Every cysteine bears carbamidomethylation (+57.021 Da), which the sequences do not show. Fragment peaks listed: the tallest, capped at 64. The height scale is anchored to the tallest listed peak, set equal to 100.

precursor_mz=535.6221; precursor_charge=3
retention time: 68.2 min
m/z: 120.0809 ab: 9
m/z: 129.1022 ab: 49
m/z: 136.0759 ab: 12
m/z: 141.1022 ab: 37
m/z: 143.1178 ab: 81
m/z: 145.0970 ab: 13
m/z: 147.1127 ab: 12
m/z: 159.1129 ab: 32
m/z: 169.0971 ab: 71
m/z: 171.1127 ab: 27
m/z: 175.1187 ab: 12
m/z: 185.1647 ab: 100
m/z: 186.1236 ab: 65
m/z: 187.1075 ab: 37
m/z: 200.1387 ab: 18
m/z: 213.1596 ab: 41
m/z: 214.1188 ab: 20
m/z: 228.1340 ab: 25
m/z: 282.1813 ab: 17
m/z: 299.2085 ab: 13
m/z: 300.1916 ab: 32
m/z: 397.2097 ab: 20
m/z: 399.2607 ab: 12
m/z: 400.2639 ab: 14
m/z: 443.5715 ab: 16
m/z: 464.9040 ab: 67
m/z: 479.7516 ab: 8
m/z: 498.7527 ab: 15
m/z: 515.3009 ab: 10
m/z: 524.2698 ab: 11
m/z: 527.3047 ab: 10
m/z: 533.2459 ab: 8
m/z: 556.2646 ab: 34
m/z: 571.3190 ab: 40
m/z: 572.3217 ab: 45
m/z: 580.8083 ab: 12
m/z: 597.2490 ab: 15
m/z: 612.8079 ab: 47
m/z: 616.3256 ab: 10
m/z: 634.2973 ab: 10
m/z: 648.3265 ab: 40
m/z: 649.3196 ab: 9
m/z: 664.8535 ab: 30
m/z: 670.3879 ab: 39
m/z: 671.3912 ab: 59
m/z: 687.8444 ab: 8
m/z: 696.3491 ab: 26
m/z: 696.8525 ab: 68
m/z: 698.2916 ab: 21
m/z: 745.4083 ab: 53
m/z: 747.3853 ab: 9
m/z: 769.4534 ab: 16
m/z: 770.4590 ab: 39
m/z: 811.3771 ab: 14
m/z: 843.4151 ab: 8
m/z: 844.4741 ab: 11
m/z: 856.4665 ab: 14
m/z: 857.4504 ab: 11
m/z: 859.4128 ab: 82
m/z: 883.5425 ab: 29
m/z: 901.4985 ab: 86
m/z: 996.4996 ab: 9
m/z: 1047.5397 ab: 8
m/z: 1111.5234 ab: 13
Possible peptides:
  VIPALN[Deamidated]GKLTGMSM[Oxidation]R, 55%
  VIPALN[Deamidated]GKLTGM[Oxidation]SMR, 45%
What each peak is (first sequence): 185.16 is a2, 696.85 is y13^2, 464.90 is y13^3, 612.81 is y11^2, 213.16 is b2, 648.33 is y12^2, 556.26 is y10^2, 664.85 is y13-CH4SO^2, 698.29 is y6, 397.21 is internal-PALN[Deamidated], 282.18 is internal-IPA, 597.25 is y5, 498.75 is y9^2, 811.38 is y7, 299.21 is internal-GKL, 1111.52 is y10, 580.81 is y11-CH4SO^2, 175.12 is y1, 524.27 is y10-CH4SO^2, 616.33 is y12-CH4SO^2, 634.30 is y6-CH4SO, 996.50 is y9, 747.39 is y7-CH4SO, 687.84 is y13-H2O^2

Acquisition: Proteolytic enzyme: trypsin. Note that the data were acquired on Orbitrap Exploris 480 with HCD fragmentation.